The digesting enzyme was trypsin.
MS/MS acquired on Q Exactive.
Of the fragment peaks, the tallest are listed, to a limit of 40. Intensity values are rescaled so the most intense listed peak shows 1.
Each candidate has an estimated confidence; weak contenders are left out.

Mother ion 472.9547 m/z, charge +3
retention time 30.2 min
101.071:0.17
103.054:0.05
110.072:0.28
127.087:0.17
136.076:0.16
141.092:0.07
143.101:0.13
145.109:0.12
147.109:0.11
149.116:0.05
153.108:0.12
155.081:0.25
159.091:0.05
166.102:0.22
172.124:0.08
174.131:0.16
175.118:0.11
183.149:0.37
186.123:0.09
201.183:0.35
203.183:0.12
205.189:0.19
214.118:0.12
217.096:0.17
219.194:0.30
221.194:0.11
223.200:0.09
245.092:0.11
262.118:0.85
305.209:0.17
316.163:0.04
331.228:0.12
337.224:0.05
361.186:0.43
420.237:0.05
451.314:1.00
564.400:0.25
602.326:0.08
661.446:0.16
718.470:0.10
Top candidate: FNVIQPGPIK(+304.21) 0.99
PTMs: an iTRAQ 8-plex tag on K10
Formula: C60[13C]7H109N16[15N]O16
Mass error: -1.5 ppm
Bonds covered: 7 of 9
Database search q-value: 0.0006
Precursor neutral mass: 1415.842 Da
Fragment assignments: {"451.314": "y(1)", "564.400": "y(2)", "661.446": "y(3)", "331.228": "y(3)++", "718.470": "y(4)", "262.118": "b(2)", "361.186": "b(3)", "602.326": "b(5)", "245.092": "b(2)-NH3", "127.087": "int(PG-CO)", "155.081": "int(PG)", "186.123": "int(NV-CO)", "214.118": "int(NV)", "101.071": "immonium Q", "305.209": "intact tag"}